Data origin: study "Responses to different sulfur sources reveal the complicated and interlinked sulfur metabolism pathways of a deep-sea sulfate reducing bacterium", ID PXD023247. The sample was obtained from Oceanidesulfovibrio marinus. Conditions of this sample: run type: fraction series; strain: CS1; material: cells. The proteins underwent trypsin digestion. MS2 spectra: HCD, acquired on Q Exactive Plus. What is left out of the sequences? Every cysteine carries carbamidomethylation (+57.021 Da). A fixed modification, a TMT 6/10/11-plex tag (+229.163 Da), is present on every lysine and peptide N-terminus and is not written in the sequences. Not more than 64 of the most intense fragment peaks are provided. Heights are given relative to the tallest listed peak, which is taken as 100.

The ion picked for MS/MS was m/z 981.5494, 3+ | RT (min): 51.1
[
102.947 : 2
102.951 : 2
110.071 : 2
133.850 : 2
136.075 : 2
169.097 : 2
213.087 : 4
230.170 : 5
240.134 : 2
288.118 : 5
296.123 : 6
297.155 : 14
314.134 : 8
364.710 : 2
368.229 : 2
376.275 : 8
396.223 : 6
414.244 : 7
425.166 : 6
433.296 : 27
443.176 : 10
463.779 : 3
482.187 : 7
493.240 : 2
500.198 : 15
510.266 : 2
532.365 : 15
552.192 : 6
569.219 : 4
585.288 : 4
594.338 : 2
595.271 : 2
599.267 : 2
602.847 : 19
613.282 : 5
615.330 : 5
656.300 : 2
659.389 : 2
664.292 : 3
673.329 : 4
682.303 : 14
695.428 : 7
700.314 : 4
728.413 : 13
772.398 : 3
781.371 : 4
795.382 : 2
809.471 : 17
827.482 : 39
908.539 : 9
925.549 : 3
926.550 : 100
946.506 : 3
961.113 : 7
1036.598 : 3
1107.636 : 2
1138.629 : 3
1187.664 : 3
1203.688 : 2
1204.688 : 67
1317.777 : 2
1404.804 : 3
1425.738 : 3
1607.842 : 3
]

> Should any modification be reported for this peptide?
No, nothing to report.

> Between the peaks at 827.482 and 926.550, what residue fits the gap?
The difference is 99.068, which corresponds to valine (V), residue mass 99.068.

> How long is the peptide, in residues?
24 residues long.

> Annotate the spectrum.
* 376.275 = y1 +K
* 433.296 = y2 +G
* 532.365 = y3 +V
* 695.428 = y4 +Y
* 809.471 = y5 +N
* 908.539 = y6 +V
* 1036.598 = y7 +Q
* 1107.636 = y8 +A
* 1204.688 = y9 +P
* 602.847 = y9^2+
* 1317.777 = y10 +I
* 659.389 = y10^2+
* 1404.804 = y11 +S
* 615.330 = b4
* 728.413 = b5 +L
* 827.482 = b6 +V
* 926.550 = b7 +V
* 1138.629 = b9 +PD
* 1425.738 = b12 +TEG
* 1187.664 = y9-17
* 594.338 = y9-17^2+
* 1607.842 = b14-18
* 169.097 = internal-PA
* 213.087 = internal-PD
* 288.118 = internal-TEG
* 296.123 = internal-PDT-18
* 297.155 = internal-PAQ
* 314.134 = internal-PDT
* 396.223 = internal-PAQV
* 443.176 = internal-PDTE
* 500.198 = internal-PDTEG
* 510.266 = internal-PAQVN
* 613.282 = internal-PDTEGL
* 673.329 = internal-PAQVNY
* 136.075 = imm(Y)
* 230.170 = cleaved tag

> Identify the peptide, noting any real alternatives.
AANELVVPDTEGLSIPAQVNYVGK
Confidence in the match: almost certain